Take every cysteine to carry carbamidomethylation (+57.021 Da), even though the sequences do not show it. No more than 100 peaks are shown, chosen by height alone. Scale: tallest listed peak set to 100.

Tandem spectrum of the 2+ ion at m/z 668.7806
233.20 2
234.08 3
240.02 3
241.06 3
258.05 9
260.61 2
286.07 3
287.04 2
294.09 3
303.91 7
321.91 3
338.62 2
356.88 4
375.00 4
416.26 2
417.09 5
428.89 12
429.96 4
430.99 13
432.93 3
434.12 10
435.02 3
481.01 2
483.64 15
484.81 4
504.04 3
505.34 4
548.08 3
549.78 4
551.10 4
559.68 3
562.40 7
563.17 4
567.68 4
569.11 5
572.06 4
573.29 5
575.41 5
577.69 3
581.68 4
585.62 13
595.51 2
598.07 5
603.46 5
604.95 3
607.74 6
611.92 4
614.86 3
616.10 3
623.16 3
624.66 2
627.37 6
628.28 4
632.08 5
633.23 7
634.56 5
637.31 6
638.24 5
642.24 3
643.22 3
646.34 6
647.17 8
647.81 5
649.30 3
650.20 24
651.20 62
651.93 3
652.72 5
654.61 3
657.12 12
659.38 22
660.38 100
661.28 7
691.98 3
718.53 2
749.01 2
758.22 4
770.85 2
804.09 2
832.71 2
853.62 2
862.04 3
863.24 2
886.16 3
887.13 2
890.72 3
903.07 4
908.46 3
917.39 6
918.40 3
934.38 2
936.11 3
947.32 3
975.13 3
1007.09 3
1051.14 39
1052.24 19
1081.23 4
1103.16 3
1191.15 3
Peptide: WVDEDEEAESK (high)
Modified residues: none
Molecular formula: C56H81N13O25
Calculated mass: 1335.5467 Da
Error: -0.0 ppm
Taxon: Ceratopteris richardii
Measured neutral mass: 1335.547 Da
Stretches of unproven order: W1-V2, D3-E7, A8-E9, S10-K11
Peak identities: 1051.14 [y9]; 1052.24 [y9 13C]; 434.12 [y4]; 258.05 [a2]; 234.08 [y2]; 435.02 [y4 13C]; 286.07 [b2]; 416.26 [y4-18]

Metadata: Sample from Ceratopteris richardii. Conditions of this sample: run type: fraction series; material: frond extract; extract: native extract, size exclusion chromatography. Proteolytic enzyme: trypsin. What were the spectra measured on? Orbitrap Fusion. Fragment tolerance: 0.5 m/z.